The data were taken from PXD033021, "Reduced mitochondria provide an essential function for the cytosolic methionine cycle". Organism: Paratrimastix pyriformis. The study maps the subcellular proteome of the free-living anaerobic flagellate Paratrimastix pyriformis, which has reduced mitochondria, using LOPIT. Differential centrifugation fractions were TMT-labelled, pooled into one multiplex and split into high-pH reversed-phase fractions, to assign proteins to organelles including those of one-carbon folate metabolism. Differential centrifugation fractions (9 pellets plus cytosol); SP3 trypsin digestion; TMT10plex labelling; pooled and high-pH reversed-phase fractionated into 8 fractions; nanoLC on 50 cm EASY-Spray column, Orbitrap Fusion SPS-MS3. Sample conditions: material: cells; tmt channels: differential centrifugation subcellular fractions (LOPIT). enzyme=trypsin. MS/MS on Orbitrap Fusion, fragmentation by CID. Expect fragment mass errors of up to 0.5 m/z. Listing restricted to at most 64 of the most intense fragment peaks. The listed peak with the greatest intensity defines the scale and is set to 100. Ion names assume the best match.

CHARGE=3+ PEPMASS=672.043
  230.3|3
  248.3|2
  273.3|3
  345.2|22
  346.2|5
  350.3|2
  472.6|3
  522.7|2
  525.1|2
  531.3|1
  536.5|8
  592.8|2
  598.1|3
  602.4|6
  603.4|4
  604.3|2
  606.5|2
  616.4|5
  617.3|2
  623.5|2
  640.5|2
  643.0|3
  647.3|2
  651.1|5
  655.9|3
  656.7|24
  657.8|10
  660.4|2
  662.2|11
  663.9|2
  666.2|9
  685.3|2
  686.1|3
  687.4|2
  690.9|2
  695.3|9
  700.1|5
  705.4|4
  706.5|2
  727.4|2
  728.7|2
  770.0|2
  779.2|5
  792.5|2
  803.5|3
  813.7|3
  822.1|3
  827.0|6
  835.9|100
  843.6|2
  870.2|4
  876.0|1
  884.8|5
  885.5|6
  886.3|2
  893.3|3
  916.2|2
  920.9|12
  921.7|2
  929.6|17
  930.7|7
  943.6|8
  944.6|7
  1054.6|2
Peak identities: y6+ (616.4), y9+ (943.6), b3+ (531.3), b5+ (705.4), b8++ (536.5), b16++ (920.9), y3+ or b1+ (345.2), y16++ or b14++ (835.9), precursor-H2O+++ (666.2), y6+ 13C (617.3), b5+ 13C (706.5)
Candidate peptides: {"[TMT6plex]-N[Deamidated]SVSSPIRPTEGTIVAR": "moderate, 80%"}